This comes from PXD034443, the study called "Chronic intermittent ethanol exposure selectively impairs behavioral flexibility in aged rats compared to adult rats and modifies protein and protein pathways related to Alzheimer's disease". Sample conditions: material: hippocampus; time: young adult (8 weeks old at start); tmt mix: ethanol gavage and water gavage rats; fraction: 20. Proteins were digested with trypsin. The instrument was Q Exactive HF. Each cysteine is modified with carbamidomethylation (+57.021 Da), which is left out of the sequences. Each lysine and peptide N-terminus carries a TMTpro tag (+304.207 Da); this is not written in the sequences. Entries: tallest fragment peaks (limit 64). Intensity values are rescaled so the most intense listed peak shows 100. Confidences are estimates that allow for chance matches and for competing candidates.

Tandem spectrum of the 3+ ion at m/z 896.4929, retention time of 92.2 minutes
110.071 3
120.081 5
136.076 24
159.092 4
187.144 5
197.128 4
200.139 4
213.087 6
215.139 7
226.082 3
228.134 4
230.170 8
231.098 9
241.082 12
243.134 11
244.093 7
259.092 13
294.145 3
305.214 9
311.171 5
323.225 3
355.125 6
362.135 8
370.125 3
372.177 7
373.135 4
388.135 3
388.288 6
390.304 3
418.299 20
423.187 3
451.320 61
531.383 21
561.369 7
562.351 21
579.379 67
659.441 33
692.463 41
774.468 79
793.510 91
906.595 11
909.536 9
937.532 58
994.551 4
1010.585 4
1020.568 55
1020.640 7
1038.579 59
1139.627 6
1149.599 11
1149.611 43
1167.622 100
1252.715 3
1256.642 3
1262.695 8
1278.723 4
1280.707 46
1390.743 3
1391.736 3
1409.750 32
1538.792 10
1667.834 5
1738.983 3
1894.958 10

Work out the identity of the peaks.
m/z 451.320: y1 +K
m/z 579.379: y2 +Q
m/z 692.463: y3 +L
m/z 793.510: y4 +T
m/z 906.595: y5 +I
m/z 1020.640: y6 +N
m/z 1278.723: y8 +EE
m/z 418.299: b1 +L
m/z 531.383: b2 +L
m/z 659.441: b3 +Q
m/z 774.468: b4 +D
m/z 937.532: b5 +Y
m/z 1038.579: b6 +T
m/z 1167.622: b7 +E
m/z 1280.707: b8 +L
m/z 1409.750: b9 +E
m/z 1538.792: b10 +E
m/z 1667.834: b11 +E
m/z 1894.958: b13 +NI
m/z 561.369: y2-H2O
m/z 562.351: y2-NH3
m/z 1390.743: y9-NH3
m/z 1020.568: b6-H2O
m/z 1149.611: b7-H2O
m/z 1262.695: b8-H2O
m/z 1391.736: b9-H2O
m/z 390.304: a1
m/z 909.536: a5
m/z 1010.585: a6
m/z 1139.627: a7
m/z 1252.715: a8
m/z 187.144: internal-IT-CO
m/z 197.128: internal-IT-H2O
m/z 200.139: internal-NI-CO
m/z 213.087: internal-TE-H2O
m/z 215.139: internal-IT
m/z 228.134: internal-NI
m/z 231.098: internal-TE
m/z 241.082: internal-EE-H2O
m/z 243.134: internal-EL
m/z 244.093: internal-QD
m/z 259.092: internal-EE
m/z 355.125: internal-EEN-H2O
m/z 370.125: internal-EEE-H2O
m/z 372.177: internal-ELE
m/z 373.135: internal-EEN
m/z 388.135: internal-EEE
m/z 136.076: imm(Y)
m/z 305.214: tag ion

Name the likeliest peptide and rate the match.
LLQDYTELEEENITLQK
Conf.: high, 99%
Other possibilities: -

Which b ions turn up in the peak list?
b1, b2, b3, b4, b5, b6, b7, b8, b9, b10, b11 and b13.

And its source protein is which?
BICD cargo adaptor 1 (Bicd1, A0A8I5ZKI9), residues 168 to 184.

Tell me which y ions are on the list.
y1, y2, y3, y4, y5, y6 and y8.

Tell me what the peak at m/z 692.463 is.
The signal at m/z 692.463 corresponds to y3, namely the last 3 residues (LQK), charge 1+.